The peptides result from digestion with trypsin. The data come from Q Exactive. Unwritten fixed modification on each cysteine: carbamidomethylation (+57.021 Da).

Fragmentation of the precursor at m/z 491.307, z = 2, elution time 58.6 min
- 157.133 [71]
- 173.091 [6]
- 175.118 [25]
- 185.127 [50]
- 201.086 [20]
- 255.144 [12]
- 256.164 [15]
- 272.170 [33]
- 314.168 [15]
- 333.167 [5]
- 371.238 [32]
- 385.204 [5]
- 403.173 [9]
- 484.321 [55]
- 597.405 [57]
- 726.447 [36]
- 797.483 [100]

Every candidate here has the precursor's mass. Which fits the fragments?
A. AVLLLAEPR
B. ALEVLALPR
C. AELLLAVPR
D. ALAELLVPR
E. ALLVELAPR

Pick D, ALAELLVPR. Matched b and y ions per candidate: 2 for A, 5 for B, 5 for C, 10 for D and 4 for E.

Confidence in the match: 99%
Peak identities: {"a2": 157.133, "internal AE-CO": 173.091, "y1": 175.118, "b2": 185.127, "internal AE": 201.086, "y2-NH3": 255.144, "b3": 256.164, "y2": 272.170, "internal LAE": 314.168, "y3": 371.238, "b4": 385.204, "y4": 484.321, "y5": 597.405, "y6": 726.447, "y7": 797.483}